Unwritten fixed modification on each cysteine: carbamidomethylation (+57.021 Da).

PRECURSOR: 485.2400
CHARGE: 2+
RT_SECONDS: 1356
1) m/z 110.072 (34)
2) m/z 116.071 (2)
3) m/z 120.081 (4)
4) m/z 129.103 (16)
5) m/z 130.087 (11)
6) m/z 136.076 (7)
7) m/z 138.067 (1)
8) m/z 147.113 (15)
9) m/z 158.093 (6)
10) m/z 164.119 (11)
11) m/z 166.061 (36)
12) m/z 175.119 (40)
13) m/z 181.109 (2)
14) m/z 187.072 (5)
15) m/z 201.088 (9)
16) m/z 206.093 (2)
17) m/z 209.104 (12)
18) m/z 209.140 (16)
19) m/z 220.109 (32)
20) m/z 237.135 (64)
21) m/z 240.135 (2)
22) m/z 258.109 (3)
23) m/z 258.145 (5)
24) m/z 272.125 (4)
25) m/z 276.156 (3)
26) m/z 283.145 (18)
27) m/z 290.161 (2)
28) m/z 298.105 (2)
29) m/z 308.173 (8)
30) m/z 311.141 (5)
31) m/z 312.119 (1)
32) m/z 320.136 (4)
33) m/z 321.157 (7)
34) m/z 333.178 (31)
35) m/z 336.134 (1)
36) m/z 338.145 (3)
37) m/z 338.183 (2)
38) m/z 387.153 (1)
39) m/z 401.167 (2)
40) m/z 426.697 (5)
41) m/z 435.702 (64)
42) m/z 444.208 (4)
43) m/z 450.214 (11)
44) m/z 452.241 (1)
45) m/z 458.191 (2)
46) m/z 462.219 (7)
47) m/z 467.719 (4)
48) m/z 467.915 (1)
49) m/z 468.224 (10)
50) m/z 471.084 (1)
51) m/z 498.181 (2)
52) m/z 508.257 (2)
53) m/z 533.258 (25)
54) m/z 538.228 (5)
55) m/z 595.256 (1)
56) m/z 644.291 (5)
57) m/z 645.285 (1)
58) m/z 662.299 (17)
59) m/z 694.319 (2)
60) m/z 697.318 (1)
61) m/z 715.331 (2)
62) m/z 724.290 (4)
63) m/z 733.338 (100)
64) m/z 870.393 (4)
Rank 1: VHAEAEGEK (confidence 0.90)
Molecular formula: C40H64N12O16
Calculated monoisotopic mass: 968.4563 Da
Precursor mass error: +9.4 ppm
Explained intensity: 69%
Bonds covered: 8 of 8
Protein's organism: Homo sapiens
Precursor neutral mass: 968.465 Da
Stretches of unproven order: none
Explained peaks: 147.113 y1+, 276.156 y2+, 333.178 y3+, 462.219 y4+, 533.258 y5+, 662.299 y6+, 733.338 y7+, 870.393 y8+, 435.702 y8++, 237.135 b2+, 308.173 b3+, 508.257 b5+, 694.319 b7+, 129.103 y1-H2O+, 130.087 y1-NH3+, 258.145 y2-H2O+, 444.208 y4-H2O+, 644.291 y6-H2O+, 715.331 y7-H2O+, 426.697 y8-H2O++, 290.161 b3-H2O+, 209.140 a2+, 181.109 internal HA-CO, 187.072 internal EG, 201.088 internal AE, 209.104 internal HA, 258.109 internal AEG, 272.125 internal AEA, 320.136 internal HAE-H2O, 338.145 internal HAE, 387.153 internal EAEG, 401.167 internal AEAE, 110.072 imm H

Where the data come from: Material from Homo sapiens was analysed. Spectra were acquired by HCD fragmentation.